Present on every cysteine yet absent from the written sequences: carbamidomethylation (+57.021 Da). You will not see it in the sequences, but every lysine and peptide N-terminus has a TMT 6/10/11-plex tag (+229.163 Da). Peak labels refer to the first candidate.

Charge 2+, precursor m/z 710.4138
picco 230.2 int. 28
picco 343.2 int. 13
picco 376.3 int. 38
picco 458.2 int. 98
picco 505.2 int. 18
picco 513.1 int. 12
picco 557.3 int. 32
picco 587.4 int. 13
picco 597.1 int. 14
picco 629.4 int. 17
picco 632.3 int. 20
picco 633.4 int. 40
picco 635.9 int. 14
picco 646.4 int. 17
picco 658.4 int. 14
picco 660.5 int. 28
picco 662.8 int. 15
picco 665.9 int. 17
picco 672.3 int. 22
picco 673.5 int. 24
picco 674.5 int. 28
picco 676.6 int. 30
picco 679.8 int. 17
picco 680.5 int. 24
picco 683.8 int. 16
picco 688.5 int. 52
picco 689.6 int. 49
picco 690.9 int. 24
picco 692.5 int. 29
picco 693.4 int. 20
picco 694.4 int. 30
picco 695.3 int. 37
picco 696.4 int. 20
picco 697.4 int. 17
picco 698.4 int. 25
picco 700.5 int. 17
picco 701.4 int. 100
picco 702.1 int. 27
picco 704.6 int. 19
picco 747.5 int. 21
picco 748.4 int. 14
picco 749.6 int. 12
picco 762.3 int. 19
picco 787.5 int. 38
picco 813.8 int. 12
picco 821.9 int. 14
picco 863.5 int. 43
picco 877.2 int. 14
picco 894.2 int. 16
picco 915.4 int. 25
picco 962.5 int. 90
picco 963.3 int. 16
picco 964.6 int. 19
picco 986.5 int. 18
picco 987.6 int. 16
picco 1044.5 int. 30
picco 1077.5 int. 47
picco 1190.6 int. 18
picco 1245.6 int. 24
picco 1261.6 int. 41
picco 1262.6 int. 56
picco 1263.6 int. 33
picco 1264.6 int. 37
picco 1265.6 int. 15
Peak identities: {"prec-H2O++": 701.4, "b2": 458.2, "y6": 962.5, "y7": 1077.5, "y5": 863.5, "y3": 633.4, "b5": 787.5, "y1": 376.3, "b3": 557.3, "b7": 1044.5, "b6": 915.4, "y4": 762.3, "y2": 505.2, "y6 M+1": 963.3, "b4": 658.4, "b1": 343.2}
Interpretation: LN(deam)VTEQEK
Match probability: 0.99
Mods: deamidation on N2; Precursor error: +7.6 ppm; Matched intensity: 38%; Bond coverage: 7 of 7; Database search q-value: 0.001; From protein: Alpha-enolase (ENO1, P06733); Organism: Homo sapiens

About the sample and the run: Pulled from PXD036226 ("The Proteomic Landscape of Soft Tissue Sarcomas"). Species: Homo sapiens. Proteins were proteolysed with trypsin. Fragmentation by CID; spectra measured on Orbitrap Fusion Lumos. Fragment m/z values are accurate only to about 0.5.